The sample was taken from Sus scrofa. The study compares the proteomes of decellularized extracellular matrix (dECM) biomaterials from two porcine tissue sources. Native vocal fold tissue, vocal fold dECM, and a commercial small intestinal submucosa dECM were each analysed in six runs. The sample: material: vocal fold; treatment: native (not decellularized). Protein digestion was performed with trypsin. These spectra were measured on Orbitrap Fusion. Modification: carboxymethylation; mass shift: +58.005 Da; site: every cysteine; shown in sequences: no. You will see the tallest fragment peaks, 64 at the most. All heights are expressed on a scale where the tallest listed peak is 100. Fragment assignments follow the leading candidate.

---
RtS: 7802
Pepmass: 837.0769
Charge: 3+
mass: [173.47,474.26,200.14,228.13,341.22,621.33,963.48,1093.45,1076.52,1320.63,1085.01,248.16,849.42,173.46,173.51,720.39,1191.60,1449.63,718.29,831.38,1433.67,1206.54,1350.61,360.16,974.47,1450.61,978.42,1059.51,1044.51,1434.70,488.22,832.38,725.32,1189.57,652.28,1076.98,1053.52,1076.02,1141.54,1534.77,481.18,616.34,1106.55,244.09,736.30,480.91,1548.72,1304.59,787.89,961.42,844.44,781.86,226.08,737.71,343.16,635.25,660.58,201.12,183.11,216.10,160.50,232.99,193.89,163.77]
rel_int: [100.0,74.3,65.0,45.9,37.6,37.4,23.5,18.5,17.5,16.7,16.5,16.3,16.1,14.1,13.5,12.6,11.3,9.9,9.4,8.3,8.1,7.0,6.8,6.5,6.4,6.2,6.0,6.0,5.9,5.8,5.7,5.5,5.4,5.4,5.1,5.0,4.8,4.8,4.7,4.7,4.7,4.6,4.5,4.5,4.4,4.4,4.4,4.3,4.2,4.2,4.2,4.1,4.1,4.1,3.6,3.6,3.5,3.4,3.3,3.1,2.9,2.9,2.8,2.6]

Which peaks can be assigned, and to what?
mz,ion
248.16,y(2) +TK
474.26,y(4) +PE
621.33,y(5) +F
720.39,y(6) +V
963.48,y(8) +NE
1191.60,y(10) +DL
1320.63,y(11) +E
1534.77,y(13) +TI
1085.01,y(18)^2
1141.54,y(19)^2 +I
228.13,b(2) +NI
341.22,b(3) +I
1076.52,b(9)
1433.67,b(12) +IED
200.14,a(2)
216.10,internal DQ-CO
244.09,internal DQ
343.16,internal DLN
360.16,internal PFD
488.22,internal PFDQ
635.25,internal PFDQM(ox)
736.30,internal PFDQM(ox)T

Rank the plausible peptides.
NIIPFDQM(ox)TIEDLNEVFPETK (secure)